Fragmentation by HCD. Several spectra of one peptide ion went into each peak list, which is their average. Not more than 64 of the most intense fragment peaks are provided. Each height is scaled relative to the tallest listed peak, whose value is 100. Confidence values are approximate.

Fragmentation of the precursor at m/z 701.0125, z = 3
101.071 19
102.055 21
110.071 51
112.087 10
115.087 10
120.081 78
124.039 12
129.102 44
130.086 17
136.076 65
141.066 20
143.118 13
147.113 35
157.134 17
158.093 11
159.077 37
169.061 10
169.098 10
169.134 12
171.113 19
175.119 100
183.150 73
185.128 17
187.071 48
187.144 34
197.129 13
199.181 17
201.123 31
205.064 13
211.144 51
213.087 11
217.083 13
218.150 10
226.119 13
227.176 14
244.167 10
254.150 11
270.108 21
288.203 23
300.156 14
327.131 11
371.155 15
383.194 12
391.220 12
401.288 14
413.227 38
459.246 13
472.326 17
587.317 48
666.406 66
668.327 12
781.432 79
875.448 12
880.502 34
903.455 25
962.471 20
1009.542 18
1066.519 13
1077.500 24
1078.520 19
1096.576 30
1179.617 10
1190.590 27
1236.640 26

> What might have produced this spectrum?
1. ADITGETLGM[Oxidation]SEVN[Deamidated]GHALIR, 0.99

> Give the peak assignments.
102.06: imm E, 110.07: imm H, 112.09: imm R-17, 158.09: y1-17, 159.08: a2, 169.06: b2-18, 175.12: y1, 187.07: b2, 288.20: y2, 300.16: b3, 383.19: b4-18, 391.22: y7^2, 401.29: y3, 472.33: y4, 666.41: y6, 781.43: y7, 880.50: y8, 1009.54: y9, 1096.58: y10, 1179.62: y11-64, 1236.64: y12-64

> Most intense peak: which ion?
That's y1 at m/z 175.119, in other words the last residue (R), charge 1+.

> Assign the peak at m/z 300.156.
The peak at m/z 300.156 is b3: the first 3 residues (ADI), charge 1+.